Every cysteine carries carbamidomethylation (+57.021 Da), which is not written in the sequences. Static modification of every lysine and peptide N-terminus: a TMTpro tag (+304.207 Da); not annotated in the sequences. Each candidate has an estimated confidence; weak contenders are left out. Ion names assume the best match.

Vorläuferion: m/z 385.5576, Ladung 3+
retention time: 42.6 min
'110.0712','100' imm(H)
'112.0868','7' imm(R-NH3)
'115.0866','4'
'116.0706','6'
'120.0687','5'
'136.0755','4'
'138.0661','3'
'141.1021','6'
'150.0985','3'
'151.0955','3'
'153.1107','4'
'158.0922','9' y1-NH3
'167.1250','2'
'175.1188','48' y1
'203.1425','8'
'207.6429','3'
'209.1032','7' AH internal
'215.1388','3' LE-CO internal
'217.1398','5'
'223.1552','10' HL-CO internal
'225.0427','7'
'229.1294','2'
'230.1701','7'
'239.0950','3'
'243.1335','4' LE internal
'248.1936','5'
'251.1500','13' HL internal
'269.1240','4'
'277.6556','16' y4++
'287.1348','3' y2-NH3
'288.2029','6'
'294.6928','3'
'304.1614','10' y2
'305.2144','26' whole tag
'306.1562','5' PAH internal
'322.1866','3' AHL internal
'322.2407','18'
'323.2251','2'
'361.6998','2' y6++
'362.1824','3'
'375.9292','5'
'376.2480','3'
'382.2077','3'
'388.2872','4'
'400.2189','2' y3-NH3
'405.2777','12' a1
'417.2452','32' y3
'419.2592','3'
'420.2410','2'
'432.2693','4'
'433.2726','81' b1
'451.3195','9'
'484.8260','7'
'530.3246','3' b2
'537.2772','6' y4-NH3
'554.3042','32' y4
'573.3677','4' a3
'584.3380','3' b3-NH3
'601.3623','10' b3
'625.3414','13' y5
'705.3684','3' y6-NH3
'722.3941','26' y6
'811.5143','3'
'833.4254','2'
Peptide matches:
* QPAHLER (0.99)
Elemental formula: C44[13C]7H84N14[15N]2O14 | Mass error: -1.6 ppm | Matched intensity: 76% | Backbone bonds with an ion: 6 of 6 | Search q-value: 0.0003

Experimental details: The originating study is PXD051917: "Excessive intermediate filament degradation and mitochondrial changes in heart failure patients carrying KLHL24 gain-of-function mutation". The sample was taken from Homo sapiens. The digestion used trypsin. Spectra from Orbitrap Exploris 480, fragmentation method HCD.